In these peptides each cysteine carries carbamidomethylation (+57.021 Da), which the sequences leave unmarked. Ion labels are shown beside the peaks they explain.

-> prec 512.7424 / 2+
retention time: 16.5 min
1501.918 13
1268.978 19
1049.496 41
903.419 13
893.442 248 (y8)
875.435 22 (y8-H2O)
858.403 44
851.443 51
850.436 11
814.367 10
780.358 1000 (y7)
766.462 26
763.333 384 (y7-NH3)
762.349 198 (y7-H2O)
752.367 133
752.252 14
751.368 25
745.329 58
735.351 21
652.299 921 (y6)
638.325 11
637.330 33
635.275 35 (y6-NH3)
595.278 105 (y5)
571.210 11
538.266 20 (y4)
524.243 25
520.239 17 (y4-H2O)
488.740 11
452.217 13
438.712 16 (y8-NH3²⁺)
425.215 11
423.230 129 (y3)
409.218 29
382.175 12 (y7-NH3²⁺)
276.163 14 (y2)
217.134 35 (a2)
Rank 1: MLQGGDFTR (prob. 99%)
Molecular formula: C43H69N13O14S; Intensity explained: 84%; Bond coverage: 7 of 8; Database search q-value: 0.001; From protein: Peptidyl-prolyl cis-trans isomerase (PDIGIT_LOCUS7864, A0A9W4UH55); Location: 115-123; Taxon: Periconia digitata; Measured neutral mass: 1023.470 Da; Order not shown by the fragments: T8-R9

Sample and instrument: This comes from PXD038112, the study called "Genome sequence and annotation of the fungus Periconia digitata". The sample derives from Periconia digitata. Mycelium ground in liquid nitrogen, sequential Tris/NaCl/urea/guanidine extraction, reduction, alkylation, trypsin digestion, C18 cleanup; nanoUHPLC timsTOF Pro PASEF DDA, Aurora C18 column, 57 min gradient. Sample conditions: strain: Y3 (CNCM I-4278); material: mycelium. Enzymatic digestion was performed using trypsin. Acquired on timsTOF Pro.